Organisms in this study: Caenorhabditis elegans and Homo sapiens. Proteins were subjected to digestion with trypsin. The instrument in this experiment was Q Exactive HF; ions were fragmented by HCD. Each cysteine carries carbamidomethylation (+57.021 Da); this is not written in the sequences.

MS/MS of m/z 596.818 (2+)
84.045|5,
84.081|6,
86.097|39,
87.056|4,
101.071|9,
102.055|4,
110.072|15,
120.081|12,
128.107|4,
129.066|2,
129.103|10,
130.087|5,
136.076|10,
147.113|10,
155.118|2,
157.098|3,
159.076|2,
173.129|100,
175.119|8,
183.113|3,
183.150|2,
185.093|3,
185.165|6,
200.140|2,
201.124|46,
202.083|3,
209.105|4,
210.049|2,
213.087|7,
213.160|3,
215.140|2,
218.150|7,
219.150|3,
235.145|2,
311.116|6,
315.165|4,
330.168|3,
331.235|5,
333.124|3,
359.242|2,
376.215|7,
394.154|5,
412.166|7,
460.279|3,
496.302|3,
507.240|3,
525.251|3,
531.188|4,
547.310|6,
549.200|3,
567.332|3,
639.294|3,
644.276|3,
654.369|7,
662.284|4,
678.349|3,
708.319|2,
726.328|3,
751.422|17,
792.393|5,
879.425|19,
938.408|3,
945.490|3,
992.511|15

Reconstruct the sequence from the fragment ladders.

Precursor m/z 596.818, charge 2+, neutral mass 1191.621 Da.

The y ladder begins at 19.018 (water plus a proton) and is read from the C-terminus:
y1 147.113: +128.095 = K
y2 218.150: +71.037 = A
y3 331.235: +113.085 = L/I
y4 460.279: +129.044 = E
y5 547.310: +87.031 = S
y6 678.349: +131.039 = M
y7 792.393: +114.044 = N
y8 879.425: +87.032 = S
y9 992.511: +113.086 = L/I
Delta mass, final y ion to intact peptide (MH+): 200.12 = a gap consistent with L/I + S, or T + V

Combined: (200.12 Da)LSNMSELAK. These steps give only the mass of each gap. I and L are not distinguished.

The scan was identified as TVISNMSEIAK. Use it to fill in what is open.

The gap of 200.12 is TV, calculated 200.116.
The peptide's calculated mass is 1191.617 Da.

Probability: 99%
Assigned peaks:
ion	m/z
E-H2O immonium	84.045
K-NH3 immonium	84.081
L/I immonium	86.097
N immonium	87.056
E immonium	102.055
y1-H2O	129.103
y1-NH3	130.087
y1	147.113
a2	173.129
b2-H2O	183.113
int. VI-CO	185.165
y2-H2O	200.140
b2	201.124
int. SN	202.083
int. VI	213.160
y2	218.150
int. ISN	315.165
int. SEI	330.168
y3	331.235
int. SNM	333.124
y4	460.279
y5	547.310
y6	678.349
y7	792.393
y8	879.425
y9	992.511